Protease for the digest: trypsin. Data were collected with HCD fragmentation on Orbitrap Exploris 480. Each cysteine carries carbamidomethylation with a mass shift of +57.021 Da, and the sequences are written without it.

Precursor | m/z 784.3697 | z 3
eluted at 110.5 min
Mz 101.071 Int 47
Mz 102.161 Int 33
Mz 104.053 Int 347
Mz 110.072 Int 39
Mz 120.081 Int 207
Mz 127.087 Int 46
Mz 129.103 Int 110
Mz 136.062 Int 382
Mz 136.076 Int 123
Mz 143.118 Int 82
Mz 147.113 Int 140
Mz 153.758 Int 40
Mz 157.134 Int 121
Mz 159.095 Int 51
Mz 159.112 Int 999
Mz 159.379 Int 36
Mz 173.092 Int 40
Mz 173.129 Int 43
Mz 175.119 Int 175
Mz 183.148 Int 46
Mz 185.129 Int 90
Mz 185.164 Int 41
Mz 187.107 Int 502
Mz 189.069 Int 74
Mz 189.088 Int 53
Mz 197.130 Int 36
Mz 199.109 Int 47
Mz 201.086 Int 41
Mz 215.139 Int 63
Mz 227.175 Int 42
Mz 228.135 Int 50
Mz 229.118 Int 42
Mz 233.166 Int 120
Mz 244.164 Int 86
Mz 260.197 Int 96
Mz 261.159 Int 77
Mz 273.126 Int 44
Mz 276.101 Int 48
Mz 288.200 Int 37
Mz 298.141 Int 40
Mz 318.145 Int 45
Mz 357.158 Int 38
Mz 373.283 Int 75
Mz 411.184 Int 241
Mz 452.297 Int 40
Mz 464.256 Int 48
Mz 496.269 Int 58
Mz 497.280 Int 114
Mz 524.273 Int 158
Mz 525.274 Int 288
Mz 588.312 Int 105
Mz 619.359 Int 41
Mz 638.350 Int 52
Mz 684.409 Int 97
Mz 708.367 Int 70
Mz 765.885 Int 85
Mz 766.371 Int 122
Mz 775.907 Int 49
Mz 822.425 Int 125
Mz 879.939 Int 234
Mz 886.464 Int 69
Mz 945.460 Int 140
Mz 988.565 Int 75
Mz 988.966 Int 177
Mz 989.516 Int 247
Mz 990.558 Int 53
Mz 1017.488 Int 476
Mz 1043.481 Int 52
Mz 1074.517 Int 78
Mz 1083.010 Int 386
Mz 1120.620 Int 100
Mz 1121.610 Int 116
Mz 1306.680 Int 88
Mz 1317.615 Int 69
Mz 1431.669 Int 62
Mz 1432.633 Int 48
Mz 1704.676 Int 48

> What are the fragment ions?
- 175.119: y1 +R
- 588.312: y5
- 708.367: y12++
- 765.885: y13++ +D
- 822.425: y14++ +L
- 879.939: y15++ +D
- 945.460: y16++ +M
- 988.966: y17++ +S
- 1017.488: y18++ +G
- 1083.010: y19++ +M
- 187.107: b2 +SV
- 318.145: b3 +M
- 1043.481: y9-NH3
- 357.158: b4-H2O
- 159.112: a2
- 157.134: AI-CO internal
- 185.129: AI internal
- 189.069: MG internal
- 227.175: LL internal
- 228.135: IN internal
- 229.118: DL internal
- 276.101: MGS internal
- 104.053: imm(M)

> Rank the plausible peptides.
SVMGSMDLDELLSNRDAINDR, 99%

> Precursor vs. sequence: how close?
The computed m/z is 784.3704; the error is therefore -0.9 ppm.

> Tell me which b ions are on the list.
b2 and b3.